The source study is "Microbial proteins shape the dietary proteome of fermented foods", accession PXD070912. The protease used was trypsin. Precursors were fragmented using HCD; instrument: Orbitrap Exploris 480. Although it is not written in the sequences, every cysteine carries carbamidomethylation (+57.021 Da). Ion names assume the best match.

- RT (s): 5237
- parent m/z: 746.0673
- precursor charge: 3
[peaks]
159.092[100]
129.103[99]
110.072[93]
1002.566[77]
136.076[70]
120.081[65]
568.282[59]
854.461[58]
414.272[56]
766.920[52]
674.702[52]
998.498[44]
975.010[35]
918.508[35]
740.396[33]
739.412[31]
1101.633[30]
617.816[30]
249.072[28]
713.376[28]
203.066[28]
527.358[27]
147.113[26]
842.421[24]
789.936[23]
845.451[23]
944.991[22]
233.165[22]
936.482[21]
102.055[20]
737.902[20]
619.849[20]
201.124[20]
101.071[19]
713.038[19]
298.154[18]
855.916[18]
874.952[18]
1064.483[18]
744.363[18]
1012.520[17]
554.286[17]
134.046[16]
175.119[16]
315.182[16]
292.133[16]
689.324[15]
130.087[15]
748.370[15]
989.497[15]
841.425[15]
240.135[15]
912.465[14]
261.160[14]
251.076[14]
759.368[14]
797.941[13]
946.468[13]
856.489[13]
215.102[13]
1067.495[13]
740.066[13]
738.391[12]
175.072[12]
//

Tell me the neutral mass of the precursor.
Mass (neutral) 2235.180 Da, computed as (m/z − 1.00728) × 3.

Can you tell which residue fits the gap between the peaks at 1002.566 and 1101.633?
The observed gap, 99.067, agrees with the residue mass of valine (V), 99.068.

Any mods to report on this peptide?
No reportable modification.

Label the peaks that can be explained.
147.113 [y1], 414.272 [y4], 527.358 [y5], 1002.566 [y9], 1101.633 [y10], 619.849 [y11²⁺], 739.412 [y14²⁺], 789.936 [y15²⁺], 854.461 [y16²⁺], 918.508 [y17²⁺], 674.702 [y18³⁺], 713.038 [y19³⁺], 215.102 [b2], 759.368 [b6], 998.498 [b9], 568.282 [b10²⁺], 617.816 [b11²⁺], 748.370 [b13²⁺], 129.103 [y1-H2O], 130.087 [y1-NH3], 845.451 [y16-H2O²⁺], 740.066 [p-H2O³⁺], 740.396 [p-NH3³⁺], 240.135 [internal PAA], 315.182 [internal WK], 102.055 [immonium E], 110.072 [immonium H], 120.081 [immonium F], 159.092 [immonium W], 713.376 [y19³⁺+i]

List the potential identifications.
VDWKETPAAHVFNVDLPGLK
Probability correct: 0.99